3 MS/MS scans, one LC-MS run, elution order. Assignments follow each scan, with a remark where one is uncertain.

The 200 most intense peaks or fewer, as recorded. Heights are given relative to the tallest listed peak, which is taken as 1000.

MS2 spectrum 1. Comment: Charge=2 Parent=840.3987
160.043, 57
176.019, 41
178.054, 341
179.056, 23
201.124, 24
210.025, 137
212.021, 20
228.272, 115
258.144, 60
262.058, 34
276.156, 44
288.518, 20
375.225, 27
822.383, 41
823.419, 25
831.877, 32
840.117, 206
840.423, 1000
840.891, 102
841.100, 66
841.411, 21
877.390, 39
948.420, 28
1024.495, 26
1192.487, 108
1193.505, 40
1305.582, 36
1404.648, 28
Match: (carb)-GRFTQDEAEDLVEK
ID confidence: 25%
Lower-ranked matches: none in contention
Annotation: 258.144 [y2-H2O]; 276.156 [y2]; 375.225 [y3]; 831.877 [precursor-NH3++]; 877.390 [b7]; 948.420 [b8]; 1192.487 [b10]; 1305.582 [b11]; 1404.648 [b12]

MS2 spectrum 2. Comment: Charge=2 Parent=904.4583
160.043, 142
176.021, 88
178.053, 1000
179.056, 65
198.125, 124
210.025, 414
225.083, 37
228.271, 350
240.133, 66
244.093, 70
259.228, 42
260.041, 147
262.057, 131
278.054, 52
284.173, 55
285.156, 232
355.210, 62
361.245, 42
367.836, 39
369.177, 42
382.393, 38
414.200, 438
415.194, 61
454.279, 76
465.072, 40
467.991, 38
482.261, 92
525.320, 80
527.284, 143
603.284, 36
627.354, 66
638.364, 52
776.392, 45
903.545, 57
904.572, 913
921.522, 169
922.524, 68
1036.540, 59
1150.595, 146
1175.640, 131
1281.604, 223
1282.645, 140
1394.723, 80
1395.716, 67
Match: (cam)-LNEIMNDGPELAVAHK
ID confidence: 75%
Lower-ranked matches: none in contention
Annotation: 284.173 [y2]; 285.156 [b2]; 355.210 [y3]; 414.200 [b3]; 454.279 [y4]; 525.320 [y5]; 527.284 [b4]; 921.522 [y9]; 922.524 [y9 iso1]; 1036.540 [y10]; 1150.595 [y11]; 1394.723 [y13]; 1395.716 [y13 iso1]

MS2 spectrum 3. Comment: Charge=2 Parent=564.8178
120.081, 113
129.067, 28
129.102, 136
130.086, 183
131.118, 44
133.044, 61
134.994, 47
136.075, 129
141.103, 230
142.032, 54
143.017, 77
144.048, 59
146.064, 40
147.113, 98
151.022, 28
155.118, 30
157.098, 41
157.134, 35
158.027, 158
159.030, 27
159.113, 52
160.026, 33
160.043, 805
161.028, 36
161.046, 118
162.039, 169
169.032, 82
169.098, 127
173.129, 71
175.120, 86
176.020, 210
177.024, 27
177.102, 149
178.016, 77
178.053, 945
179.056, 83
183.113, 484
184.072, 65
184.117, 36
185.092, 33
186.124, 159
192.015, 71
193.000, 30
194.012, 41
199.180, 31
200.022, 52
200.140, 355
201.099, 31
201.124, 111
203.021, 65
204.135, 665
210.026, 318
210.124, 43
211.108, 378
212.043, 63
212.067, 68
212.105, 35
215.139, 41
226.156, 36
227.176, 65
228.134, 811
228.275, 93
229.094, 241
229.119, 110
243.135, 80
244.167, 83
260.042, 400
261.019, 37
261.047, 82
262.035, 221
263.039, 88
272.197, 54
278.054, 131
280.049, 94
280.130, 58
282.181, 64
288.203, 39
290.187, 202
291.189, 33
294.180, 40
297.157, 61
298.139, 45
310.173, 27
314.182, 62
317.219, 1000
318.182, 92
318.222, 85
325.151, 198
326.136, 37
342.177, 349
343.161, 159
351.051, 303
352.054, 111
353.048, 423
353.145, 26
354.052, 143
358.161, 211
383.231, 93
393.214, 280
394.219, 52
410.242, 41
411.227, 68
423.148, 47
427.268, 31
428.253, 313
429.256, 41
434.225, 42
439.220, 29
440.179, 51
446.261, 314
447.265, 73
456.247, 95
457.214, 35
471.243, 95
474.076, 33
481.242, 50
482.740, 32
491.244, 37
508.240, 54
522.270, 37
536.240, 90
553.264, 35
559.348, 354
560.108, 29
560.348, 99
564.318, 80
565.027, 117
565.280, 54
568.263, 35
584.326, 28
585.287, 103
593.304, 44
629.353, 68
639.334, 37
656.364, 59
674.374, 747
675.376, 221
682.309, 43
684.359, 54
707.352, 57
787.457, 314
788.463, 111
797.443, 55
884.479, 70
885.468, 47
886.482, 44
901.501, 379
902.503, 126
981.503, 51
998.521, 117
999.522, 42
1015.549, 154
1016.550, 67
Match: LNNIDLELK(cam)
ID confidence: 30%
Lower-ranked matches: LNNIDLE(cam)LK, 10%
The doubt is over which residue is modified.
Annotation (best match): 186.124 [y1-H2O]; 200.140 [a2]; 204.135 [y1]; 210.124 [b2-H2O]; 211.108 [b2-NH3]; 228.134 [b2]; 314.182 [a3]; 317.219 [y2]; 318.222 [y2 iso1]; 325.151 [b3-NH3]; 342.177 [b3]; 343.161 [internal-NID]; 358.161 [internal-DLE]; 428.253 [y3-H2O]; 429.256 [y3-H2O iso1]; 446.261 [y3]; 447.265 [y3 iso1]; 456.247 [internal-NIDL]; 471.243 [internal-IDLE]; 553.264 [b5-NH3]; 559.348 [y4]; 560.348 [y4 iso1]; 656.364 [y5-H2O]; 674.374 [y5]; 675.376 [y5 iso1]; 787.457 [y6]; 788.463 [y6 iso1]; 884.479 [y7-NH3]; 901.501 [y7]; 902.503 [y7 iso1]; 998.521 [y8-NH3]; 999.522 [y8-NH3 iso1]; 1015.549 [y8]; 1016.550 [y8 iso1]

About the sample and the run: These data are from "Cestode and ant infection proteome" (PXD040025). Organism(s): Temnothorax nylanderi. The sample was digested using trypsin. The measurements used Q Exactive HF as the mass spectrometer and HCD for fragmentation.